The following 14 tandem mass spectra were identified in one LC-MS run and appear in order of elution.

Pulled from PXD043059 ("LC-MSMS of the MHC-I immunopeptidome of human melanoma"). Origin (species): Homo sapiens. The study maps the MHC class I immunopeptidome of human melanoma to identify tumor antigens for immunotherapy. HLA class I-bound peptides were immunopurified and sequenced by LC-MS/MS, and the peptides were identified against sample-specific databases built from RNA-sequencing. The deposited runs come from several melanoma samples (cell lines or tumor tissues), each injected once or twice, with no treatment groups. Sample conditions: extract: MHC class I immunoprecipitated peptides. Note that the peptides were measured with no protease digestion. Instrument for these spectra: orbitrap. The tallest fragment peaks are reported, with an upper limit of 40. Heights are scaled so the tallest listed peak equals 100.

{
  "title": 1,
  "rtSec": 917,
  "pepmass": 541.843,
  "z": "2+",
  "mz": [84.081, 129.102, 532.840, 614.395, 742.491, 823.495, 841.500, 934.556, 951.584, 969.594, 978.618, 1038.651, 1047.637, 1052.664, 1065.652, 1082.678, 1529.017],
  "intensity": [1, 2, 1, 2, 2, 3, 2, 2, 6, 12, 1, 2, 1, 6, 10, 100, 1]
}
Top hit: SPRKPTRKI
ID confidence: 90%
Marked peaks:
prec: 1082.678
b8: 951.584
b7: 823.495
b8-NH3: 934.556
y6: 742.491
y5: 614.395
imm K-NH3: 84.081
y8-NH3: 978.618
prec-H2O++: 532.840

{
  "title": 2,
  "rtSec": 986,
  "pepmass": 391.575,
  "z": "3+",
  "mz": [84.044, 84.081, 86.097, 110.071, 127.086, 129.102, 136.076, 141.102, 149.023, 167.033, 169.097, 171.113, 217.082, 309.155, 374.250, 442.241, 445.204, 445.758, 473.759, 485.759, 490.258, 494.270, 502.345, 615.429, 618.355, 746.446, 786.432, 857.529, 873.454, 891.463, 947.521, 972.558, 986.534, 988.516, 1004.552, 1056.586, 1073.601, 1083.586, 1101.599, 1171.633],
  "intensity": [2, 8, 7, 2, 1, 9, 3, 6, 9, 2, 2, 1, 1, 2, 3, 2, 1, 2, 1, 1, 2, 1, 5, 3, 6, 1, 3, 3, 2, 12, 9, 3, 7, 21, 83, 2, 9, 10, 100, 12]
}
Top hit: KAIGGKKDRSL
ID confidence: 90%
Marked peaks:
imm K-NH3: 84.081
imm L/I: 86.097
y5: 618.355
y7-NH3: 786.432
y4: 490.258
y6: 746.446

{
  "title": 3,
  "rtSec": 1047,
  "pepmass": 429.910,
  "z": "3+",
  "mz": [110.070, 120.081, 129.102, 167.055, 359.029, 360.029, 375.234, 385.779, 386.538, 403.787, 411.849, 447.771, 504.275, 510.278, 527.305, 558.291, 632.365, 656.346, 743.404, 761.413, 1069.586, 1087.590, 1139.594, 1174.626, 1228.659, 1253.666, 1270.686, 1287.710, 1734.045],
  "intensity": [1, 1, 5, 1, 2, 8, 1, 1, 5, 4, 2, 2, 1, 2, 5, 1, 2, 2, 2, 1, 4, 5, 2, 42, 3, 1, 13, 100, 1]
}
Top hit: RVRDEKERSL
ID confidence: 90%
Marked peaks:
prec: 1287.710
b4: 527.305
b8: 1069.586
b5: 656.346
y6-H2O: 743.404
y5: 632.365
b4-NH3: 510.278
b9-NH3: 1139.594
y6: 761.413
b2-NH3++: 120.081
y3: 375.234
y4: 504.275

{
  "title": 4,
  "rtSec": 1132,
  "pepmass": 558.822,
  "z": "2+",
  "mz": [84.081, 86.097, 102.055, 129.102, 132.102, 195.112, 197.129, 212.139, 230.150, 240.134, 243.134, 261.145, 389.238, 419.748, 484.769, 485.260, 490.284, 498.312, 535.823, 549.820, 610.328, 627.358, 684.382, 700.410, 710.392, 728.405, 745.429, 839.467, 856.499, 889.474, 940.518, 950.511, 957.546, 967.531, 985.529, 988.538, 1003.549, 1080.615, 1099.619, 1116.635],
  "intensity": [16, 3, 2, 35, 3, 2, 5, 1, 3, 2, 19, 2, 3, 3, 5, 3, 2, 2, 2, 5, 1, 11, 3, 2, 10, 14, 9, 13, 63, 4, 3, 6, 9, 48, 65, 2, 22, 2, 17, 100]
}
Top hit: KVRNETKEL
ID confidence: 99%
Marked peaks:
prec: 1116.635
b7: 856.499
b8-H2O: 967.531
y2-H2O: 243.134
imm K-NH3: 84.081
b6: 728.405
b7-NH3: 839.467
b5: 627.358
b6-H2O: 710.392
prec-H2O++: 549.820
y7: 889.474
imm L/I: 86.097
y3: 389.238
internal-TK: 230.150
y1: 132.102
b7-H2O++: 419.748
y4: 490.284
a6: 700.410
y8: 988.538
y2: 261.145
b4: 498.312
imm E: 102.055
internal-TK-H2O: 212.139
b5-NH3: 610.328

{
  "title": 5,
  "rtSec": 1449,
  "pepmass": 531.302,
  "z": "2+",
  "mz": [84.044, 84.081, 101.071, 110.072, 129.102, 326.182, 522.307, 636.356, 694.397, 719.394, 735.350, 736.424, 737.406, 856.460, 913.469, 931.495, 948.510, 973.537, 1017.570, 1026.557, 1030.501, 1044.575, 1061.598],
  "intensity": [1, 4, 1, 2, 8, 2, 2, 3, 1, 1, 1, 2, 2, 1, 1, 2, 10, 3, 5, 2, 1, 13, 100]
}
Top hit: APRTPGRHGL
ID confidence: 90%
Marked peaks:
prec: 1061.598
y9-NH3: 973.537
y6: 636.356
imm H: 110.072
y7: 737.406
y3: 326.182
b7: 736.424
b8-NH3: 856.460
b9-NH3: 913.469
b7-NH3: 719.394

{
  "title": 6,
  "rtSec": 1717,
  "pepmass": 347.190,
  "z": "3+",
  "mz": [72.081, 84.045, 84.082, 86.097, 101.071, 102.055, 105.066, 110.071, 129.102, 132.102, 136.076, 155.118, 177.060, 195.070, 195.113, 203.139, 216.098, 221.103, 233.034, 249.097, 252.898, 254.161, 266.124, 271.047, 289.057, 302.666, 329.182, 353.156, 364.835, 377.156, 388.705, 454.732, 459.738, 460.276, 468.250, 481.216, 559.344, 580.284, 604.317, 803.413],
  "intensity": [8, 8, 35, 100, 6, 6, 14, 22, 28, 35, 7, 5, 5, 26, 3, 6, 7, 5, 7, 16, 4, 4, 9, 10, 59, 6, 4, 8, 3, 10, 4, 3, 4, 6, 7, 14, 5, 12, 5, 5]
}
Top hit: SQHQVKEAL
ID confidence: 99%
Marked peaks:
imm L/I: 86.097
y1: 132.102
imm K-NH3: 84.082
imm H: 110.071
b4: 481.216
b5: 580.284
internal-QH: 266.124
b3: 353.156
imm E-H2O: 84.045
imm V: 72.081
y8-NH3++: 468.250
b2: 216.098
imm Q: 101.071
y2: 203.139
imm E: 102.055
y4: 460.276
y5: 559.344
internal-KEA: 329.182
b8++: 454.732

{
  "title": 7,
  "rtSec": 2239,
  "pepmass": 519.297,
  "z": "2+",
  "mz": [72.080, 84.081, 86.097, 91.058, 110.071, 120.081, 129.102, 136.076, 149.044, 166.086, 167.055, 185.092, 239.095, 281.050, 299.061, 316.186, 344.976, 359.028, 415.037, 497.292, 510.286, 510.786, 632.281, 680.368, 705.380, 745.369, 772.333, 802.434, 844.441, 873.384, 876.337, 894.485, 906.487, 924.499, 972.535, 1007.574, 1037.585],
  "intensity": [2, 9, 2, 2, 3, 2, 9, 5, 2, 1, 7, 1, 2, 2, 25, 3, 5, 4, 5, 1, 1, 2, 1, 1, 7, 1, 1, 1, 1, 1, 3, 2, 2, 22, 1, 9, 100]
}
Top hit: SPRRPGAPSL
ID confidence: 90%
Marked peaks:
prec: 1037.585
b7-NH3: 705.380
y3: 316.186
imm L/I: 86.097
prec-NH3++: 510.786
b9: 906.487
b4: 497.292
b2: 185.092
y7-NH3: 680.368
b8-NH3: 802.434
prec-H2O++: 510.286

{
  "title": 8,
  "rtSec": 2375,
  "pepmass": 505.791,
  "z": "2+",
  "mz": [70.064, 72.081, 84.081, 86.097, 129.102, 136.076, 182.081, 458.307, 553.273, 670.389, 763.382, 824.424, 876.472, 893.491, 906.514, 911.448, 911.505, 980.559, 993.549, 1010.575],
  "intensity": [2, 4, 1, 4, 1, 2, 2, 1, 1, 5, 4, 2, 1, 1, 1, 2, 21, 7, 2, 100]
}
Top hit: SPRPDRALV
ID confidence: 90%
Marked peaks:
prec: 1010.575
y6: 670.389
imm V: 72.081
b7-NH3: 763.382
imm L/I: 86.097
imm P: 70.064
b5: 553.273
y4: 458.307
b8: 893.491
y8-NH3: 906.514
b8-NH3: 876.472

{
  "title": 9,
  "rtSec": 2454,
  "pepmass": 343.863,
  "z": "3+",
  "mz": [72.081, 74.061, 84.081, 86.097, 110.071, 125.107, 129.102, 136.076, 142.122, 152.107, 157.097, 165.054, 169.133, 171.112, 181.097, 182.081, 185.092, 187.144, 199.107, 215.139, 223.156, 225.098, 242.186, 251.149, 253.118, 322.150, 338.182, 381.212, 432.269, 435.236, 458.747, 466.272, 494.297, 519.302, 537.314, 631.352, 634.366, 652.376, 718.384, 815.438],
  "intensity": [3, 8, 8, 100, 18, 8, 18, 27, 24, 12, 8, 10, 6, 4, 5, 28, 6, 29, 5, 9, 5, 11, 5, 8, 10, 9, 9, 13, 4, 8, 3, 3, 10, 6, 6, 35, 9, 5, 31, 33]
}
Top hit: LTPSHIKAY
ID confidence: 99%
Marked peaks:
imm L/I: 86.097
y5: 631.352
y7: 815.438
y6: 718.384
a2: 187.144
y1: 182.081
imm Y: 136.076
imm H: 110.071
y3: 381.212
internal-SH: 225.098
y4: 494.297
y2: 253.118
internal-PSH: 322.150
internal-PSHIKA: 634.366
b2: 215.139
prec-NH3+++: 338.182
imm T: 74.061
imm K-NH3: 84.081
internal-PS-CO: 157.097
internal-HI: 251.149
internal-PSHI: 435.236
internal-PS: 185.092
internal-IK: 242.186
internal-TP: 199.107
internal-TP-H2O: 181.097
internal-HI-CO: 223.156
internal-TP-CO: 171.112
y8++: 458.747

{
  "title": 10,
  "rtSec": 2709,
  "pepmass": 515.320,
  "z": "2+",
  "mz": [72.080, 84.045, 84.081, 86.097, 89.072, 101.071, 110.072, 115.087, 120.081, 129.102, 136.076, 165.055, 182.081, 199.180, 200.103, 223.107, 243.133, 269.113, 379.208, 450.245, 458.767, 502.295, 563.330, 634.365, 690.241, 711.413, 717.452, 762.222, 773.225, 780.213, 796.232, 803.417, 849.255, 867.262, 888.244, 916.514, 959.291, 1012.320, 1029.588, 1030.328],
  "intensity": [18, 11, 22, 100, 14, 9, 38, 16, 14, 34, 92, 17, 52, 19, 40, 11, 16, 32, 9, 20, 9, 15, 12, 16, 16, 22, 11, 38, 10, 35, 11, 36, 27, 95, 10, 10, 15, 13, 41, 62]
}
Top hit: AQIKVTKEL
ID confidence: 90%
Marked peaks:
imm L/I: 86.097
b2: 200.103
imm K-NH3: 84.081
imm V: 72.080
y2-H2O: 243.133
y6: 717.452
imm E-H2O: 84.045
imm Q: 101.071

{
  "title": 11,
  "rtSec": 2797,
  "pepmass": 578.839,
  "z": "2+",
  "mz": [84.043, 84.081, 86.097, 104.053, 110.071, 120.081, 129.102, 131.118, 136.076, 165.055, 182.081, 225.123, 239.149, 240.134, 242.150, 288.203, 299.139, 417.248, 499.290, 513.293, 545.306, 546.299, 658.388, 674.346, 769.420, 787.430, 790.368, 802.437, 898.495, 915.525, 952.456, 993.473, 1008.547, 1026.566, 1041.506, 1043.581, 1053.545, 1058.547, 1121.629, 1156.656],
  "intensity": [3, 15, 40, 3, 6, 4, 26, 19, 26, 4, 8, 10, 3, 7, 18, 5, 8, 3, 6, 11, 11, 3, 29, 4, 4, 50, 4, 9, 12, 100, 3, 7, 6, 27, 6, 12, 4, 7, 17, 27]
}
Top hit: LQKELQERL
ID confidence: 99%
Marked peaks:
y7: 915.525
y6: 787.430
imm L/I: 86.097
y5: 658.388
y8-NH3: 1026.566
b2: 242.150
imm K-NH3: 84.081
y8: 1043.581
y7-NH3: 898.495
y4: 545.306
b8++: 513.293
b2-NH3: 225.123
b4: 499.290
b8-NH3: 1008.547
y2: 288.203
y6-H2O: 769.420
y3: 417.248

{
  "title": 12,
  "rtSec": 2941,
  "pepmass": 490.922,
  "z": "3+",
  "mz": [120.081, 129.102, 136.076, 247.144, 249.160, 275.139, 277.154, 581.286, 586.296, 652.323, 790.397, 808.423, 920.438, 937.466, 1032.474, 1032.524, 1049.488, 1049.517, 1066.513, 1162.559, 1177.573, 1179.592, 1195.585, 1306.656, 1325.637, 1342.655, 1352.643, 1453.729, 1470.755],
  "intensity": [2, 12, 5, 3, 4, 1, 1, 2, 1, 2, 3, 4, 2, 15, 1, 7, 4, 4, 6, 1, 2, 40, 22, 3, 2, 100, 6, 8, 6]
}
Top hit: KYLEERAMRQF
ID confidence: 99%
Marked peaks:
y10: 1342.655
y9: 1179.592
y7: 937.466
y8: 1066.513
prec: 1470.755
imm Y: 136.076
y6: 808.423
internal-YL-CO: 249.160
y8-NH3: 1049.488
y5: 652.323
y4: 581.286
y10-NH3: 1325.637
imm F: 120.081
y7-NH3: 920.438
internal-YL: 277.154
b2-NH3: 275.139
y9-NH3: 1162.559

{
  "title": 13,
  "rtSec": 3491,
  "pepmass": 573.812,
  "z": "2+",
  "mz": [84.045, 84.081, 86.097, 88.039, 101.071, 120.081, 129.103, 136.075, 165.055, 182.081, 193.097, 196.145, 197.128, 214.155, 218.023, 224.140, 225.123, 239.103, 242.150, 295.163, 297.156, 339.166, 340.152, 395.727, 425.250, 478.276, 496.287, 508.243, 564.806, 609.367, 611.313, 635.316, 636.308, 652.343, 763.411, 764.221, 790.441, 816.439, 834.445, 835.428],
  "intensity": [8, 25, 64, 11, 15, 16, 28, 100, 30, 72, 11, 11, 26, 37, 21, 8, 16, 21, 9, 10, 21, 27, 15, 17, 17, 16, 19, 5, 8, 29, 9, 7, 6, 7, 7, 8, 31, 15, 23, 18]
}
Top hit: QLDPAQKALY
ID confidence: 90%
Marked peaks:
imm Y: 136.075
y1: 182.081
imm L/I: 86.097
a2: 214.155
y7: 790.441
internal-PAQKAL: 609.367
b3-H2O: 339.166
imm K-NH3: 84.081
b8-H2O: 834.445
internal-PAQ: 297.156
internal-PAQKA: 496.287
b8-NH3: 835.428
y7++: 395.727
internal-PAQK: 425.250
b2-NH3: 225.123
b3-NH3: 340.152
a1: 101.071
imm D: 88.039
y2: 295.163
b2: 242.150
b2-H2O: 224.140
imm Q-NH3: 84.045
prec-H2O++: 564.806
b6-H2O: 635.316
b7-H2O: 763.411
b5-NH3: 508.243

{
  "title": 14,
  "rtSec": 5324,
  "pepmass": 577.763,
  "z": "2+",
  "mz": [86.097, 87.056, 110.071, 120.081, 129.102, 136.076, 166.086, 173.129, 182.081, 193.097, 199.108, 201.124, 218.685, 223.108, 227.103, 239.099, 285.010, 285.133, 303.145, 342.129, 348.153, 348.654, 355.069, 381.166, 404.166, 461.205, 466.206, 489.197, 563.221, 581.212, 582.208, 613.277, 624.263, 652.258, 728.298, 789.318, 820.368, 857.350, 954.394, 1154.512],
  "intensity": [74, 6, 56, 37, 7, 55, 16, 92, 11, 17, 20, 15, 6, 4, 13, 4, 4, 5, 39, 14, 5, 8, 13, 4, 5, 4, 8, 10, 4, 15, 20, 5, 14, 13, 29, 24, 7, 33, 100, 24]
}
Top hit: SLPEDFYHF
ID confidence: 99%
Marked peaks:
y7: 954.394
a2: 173.129
imm L/I: 86.097
imm H: 110.071
imm Y: 136.076
y2: 303.145
imm F: 120.081
y6: 857.350
y5: 728.298
prec: 1154.512
internal-PEDFYH: 789.318
internal-PE-CO: 199.108
y1: 166.086
b2: 201.124
internal-PED: 342.129
internal-PE: 227.103
internal-PEDFY: 652.258
internal-PEDF: 489.197
y3: 466.206
y2-H2O: 285.133
y4: 613.277
internal-DFYH: 563.221